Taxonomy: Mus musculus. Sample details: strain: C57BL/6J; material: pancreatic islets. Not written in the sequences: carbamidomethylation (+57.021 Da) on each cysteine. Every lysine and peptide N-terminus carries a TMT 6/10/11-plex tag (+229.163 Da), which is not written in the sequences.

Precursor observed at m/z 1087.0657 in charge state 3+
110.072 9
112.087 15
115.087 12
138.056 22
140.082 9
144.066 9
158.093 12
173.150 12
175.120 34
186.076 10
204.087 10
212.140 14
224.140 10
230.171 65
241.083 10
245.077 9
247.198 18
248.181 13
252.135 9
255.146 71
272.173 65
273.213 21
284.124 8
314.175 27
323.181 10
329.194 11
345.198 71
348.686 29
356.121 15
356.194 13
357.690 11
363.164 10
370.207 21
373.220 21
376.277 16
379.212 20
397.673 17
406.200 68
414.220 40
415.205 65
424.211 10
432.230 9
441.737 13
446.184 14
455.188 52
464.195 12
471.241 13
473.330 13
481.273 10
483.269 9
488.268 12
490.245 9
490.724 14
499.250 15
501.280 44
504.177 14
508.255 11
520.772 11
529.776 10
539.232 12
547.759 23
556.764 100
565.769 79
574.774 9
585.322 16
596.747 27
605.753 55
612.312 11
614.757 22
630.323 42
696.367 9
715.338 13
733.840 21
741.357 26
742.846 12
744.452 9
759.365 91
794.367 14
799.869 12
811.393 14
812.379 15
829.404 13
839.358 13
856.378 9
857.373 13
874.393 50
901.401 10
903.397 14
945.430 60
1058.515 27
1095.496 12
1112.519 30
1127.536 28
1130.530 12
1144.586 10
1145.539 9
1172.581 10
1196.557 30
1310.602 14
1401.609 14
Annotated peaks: y_1 175.120, y_2 272.173, y_3 373.220, y_4 501.280, y_5 630.323, y_6 759.365, y_7 874.393, y_8 945.430, y_9 1058.515, b_1 345.198, b_4²⁺ 363.164, b_6²⁺ 464.195, y_1-NH3 158.093, y_2-NH3 255.146, y_3-NH3 356.194, y_4-H2O 483.269, y_5-H2O 612.312, y_6-H2O 741.357, y_7-H2O 856.378, y_7-NH3 857.373, y_10-H3PO4 1127.536, y_12-H3PO4 1401.609, b_2-H3PO4 414.220, b_3-H3PO4 471.241, b_4-H3PO4²⁺ 314.175, b_5-H3PO4²⁺ 357.690, b_5-H2O²⁺ 397.673, b_6-H3PO4 829.404, b_6-H3PO4²⁺ 415.205, b_6-H2O²⁺ 455.188, b_9-H3PO4²⁺ 605.753, int. DE 245.077, immonium R-NH3 112.087, intact tag 230.171
Shortlist:
#1 DS(+79.97)GRSDVS(+79.97)DIGS(+79.97)DNCS(+79.97)LADEEQTPR, probability 70%
#2 DSGRS(+79.97)DVS(+79.97)DIGS(+79.97)DNCS(+79.97)LADEEQTPR, probability 15%
#3 DS(+79.97)GRS(+79.97)DVSDIGS(+79.97)DNCS(+79.97)LADEEQTPR, probability 10%
Taxon: Mus musculus
Precursor neutral mass: 3258.175 Da